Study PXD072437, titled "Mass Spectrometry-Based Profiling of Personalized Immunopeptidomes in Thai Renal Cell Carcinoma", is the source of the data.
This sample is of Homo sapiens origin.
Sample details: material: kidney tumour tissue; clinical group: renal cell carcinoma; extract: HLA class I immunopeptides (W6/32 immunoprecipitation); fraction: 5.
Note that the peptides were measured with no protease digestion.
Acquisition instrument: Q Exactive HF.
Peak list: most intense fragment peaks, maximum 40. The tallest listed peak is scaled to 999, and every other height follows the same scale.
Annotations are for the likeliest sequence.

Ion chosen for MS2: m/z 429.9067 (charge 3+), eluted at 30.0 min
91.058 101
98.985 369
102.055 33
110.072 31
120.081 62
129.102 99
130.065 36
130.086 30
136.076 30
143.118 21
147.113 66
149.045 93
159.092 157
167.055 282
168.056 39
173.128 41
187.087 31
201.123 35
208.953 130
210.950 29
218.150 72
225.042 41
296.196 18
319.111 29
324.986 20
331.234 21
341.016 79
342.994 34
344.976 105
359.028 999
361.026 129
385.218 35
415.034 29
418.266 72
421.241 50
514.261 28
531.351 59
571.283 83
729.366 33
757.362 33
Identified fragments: 159.092 (imm W) | 129.102 (y1-H2O+) | 571.283 (b5+) | 218.150 (y2+) | 418.266 (y4+) | 147.113 (y1+) | 120.081 (b2-NH3++) | 531.351 (y5+) | 385.218 (b3+) | 201.123 (y2-NH3+) | 729.366 (a6+) | 102.055 (imm E) | 757.362 (b6+) | 130.086 (y1-NH3+) | 514.261 (b4+) | 331.234 (y3+)
Matches:
1. RVEEGWLSLAK (0.99)
Mods: none | Molecular formula: C58H94N16O17 | Theoretical neutral mass: 1286.6983 Da | Precursor mass error: -0.0 ppm | Bond coverage: 8 of 10 | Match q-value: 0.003 | Species: Homo sapiens | Observed mass: 1286.698 Da | Residues whose order the peaks leave open: R1-E3